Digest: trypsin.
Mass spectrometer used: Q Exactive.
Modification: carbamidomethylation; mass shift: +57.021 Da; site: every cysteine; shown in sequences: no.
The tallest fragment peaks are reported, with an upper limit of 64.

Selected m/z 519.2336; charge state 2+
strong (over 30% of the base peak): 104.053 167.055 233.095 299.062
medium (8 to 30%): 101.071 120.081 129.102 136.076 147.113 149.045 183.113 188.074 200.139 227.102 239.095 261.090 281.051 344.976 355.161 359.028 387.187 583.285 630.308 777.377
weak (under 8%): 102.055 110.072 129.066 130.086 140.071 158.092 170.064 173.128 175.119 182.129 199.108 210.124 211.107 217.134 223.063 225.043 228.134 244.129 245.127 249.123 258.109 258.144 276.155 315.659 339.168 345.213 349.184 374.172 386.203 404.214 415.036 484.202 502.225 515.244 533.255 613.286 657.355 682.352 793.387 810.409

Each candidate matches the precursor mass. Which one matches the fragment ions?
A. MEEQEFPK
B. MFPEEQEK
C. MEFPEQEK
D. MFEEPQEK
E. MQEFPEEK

C: MEFPEQEK. Matches among the b and y ions: 3 for A, 4 for B, 8 for C, 5 for D and 2 for E.

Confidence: confident, 99%
Fragment assignments:
* 104.05 = M immonium
* 233.10 = a2+
* 630.31 = y5+
* 120.08 = F immonium
* 261.09 = b2+
* 355.16 = int PEQ
* 101.07 = Q immonium
* 387.19 = y3-NH3+
* 129.10 = y1-H2O+
* 777.38 = y6+
* 147.11 = y1+
* 404.21 = y3+
* 386.20 = y3-H2O+
* 484.20 = int PEQE
* 130.09 = y1-NH3+
* 315.66 = y5++
* 533.26 = y4+
* 102.06 = E immonium
* 258.14 = y2-H2O+
* 276.16 = y2+
* 515.24 = y4-H2O+
* 374.17 = int EFP
* 502.23 = int FPEQ
* 613.29 = y5-NH3+